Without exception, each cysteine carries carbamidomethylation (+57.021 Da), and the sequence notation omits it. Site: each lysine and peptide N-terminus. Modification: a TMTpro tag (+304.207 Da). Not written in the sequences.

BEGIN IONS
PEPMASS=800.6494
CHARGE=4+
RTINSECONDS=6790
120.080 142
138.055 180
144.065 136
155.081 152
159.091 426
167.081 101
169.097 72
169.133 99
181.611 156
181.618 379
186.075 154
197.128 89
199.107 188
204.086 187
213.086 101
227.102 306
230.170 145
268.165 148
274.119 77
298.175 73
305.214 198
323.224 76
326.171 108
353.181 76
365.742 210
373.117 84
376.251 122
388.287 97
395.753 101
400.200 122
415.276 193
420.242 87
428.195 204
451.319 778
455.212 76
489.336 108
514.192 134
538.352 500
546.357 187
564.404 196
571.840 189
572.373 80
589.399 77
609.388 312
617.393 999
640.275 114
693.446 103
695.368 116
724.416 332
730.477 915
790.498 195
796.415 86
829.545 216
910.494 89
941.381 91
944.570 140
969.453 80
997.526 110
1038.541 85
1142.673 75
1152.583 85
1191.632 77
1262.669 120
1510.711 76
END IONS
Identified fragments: 617.393 -> b4 | 730.477 -> b5 | 451.319 -> y1 | 538.352 -> y2 | 159.091 -> imm. W | 724.416 -> y4 | 609.388 -> y3 | 829.545 -> b6 | 428.195 -> PGLC internal | 305.214 -> whole tag | 546.357 -> b3 | 155.081 -> PG internal | 268.165 -> PGL internal | 944.570 -> b7 | 514.192 -> PDWD internal | 376.251 -> b1 | 1262.669 -> b10 | 640.275 -> PGLCPD internal | 997.526 -> y6 | 489.336 -> b2 | 213.086 -> PD internal | 910.494 -> y5 | 373.117 -> CPD internal | 969.453 -> y14^2 | 274.119 -> LC internal | 589.399 -> a4 | 1191.632 -> b9 | 1510.711 -> y10 | 169.097 -> AP internal
Peptide: ALGALVDSCAPGLCPDWDSWDASK - 99%
Modifications: only the fixed ones
Elemental formula: C128[13C]14H217N31[15N]4O44S2
Calculated monoisotopic mass: 3198.5611 Da
Explained intensity: 59%
Backbone bonds with an ion: 16 of 23
Protein: Filamin-A (FLNA, P21333)
Precursor neutral mass: 3198.568 Da
Order not fixed by the main ion series: S8-C9, P11-C14, P15-D18

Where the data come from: Species of origin: Homo sapiens. Conditions of this sample: strain: RPE1; material: cells; tmt mix: wild type and Cdh1 mutant, barasertib and untreated. Digestion was done with trypsin. Run on Orbitrap Eclipse, fragmented with HCD.